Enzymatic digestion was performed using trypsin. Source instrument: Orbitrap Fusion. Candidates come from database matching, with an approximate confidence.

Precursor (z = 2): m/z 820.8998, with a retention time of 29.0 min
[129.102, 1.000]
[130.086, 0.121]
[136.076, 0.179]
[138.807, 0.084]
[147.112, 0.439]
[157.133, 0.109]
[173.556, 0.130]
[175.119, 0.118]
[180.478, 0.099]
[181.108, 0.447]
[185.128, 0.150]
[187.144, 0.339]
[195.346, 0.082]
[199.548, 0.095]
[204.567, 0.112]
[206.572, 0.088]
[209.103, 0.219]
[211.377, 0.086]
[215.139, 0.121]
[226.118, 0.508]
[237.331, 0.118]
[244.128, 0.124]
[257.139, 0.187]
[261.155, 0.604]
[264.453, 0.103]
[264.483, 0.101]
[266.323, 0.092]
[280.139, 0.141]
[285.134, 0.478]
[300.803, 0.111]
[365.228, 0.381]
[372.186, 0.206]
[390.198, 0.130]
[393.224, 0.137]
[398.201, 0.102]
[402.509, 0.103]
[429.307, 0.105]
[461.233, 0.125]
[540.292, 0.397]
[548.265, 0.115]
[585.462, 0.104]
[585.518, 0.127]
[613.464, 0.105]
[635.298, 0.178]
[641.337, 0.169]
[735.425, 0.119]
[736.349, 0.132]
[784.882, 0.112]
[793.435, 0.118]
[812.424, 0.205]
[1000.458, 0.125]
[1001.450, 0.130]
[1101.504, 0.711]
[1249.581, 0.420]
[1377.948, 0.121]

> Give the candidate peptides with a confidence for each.
LAAHFTTYTSSAENK, 99%

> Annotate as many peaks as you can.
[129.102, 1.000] y1-H2O
[130.086, 0.121] y1-NH3
[136.076, 0.179] immonium Y
[138.807, 0.084] ?
[147.112, 0.439] y1
[157.133, 0.109] a2
[173.556, 0.130] ?
[175.119, 0.118] ?
[180.478, 0.099] ?
[181.108, 0.447] ?
[185.128, 0.150] b2
[187.144, 0.339] ?
[195.346, 0.082] ?
[199.548, 0.095] ?
[204.567, 0.112] ?
[206.572, 0.088] ?
[209.103, 0.219] ?
[211.377, 0.086] ?
[215.139, 0.121] ?
[226.118, 0.508] ?
[237.331, 0.118] ?
[244.128, 0.124] y2-NH3
[257.139, 0.187] ?
[261.155, 0.604] y2
[264.453, 0.103] ?
[264.483, 0.101] ?
[266.323, 0.092] ?
[280.139, 0.141] internal AAH
[285.134, 0.478] ?
[300.803, 0.111] ?
[365.228, 0.381] a4
[372.186, 0.206] y3-H2O
[390.198, 0.130] y3
[393.224, 0.137] b4
[398.201, 0.102] ?
[402.509, 0.103] ?
[429.307, 0.105] ?
[461.233, 0.125] y4
[540.292, 0.397] b5
[548.265, 0.115] y5
[585.462, 0.104] ?
[585.518, 0.127] ?
[613.464, 0.105] ?
[635.298, 0.178] y6
[641.337, 0.169] b6
[735.425, 0.119] ?
[736.349, 0.132] y7
[784.882, 0.112] ?
[793.435, 0.118] ?
[812.424, 0.205] ?
[1000.458, 0.125] y9
[1001.450, 0.130] ?
[1101.504, 0.711] y10
[1249.581, 0.420] ?
[1377.948, 0.121] ?

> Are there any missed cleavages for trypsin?
None.

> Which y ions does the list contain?
y1, y2, y3, y4, y5, y6, y7, y9 and y10.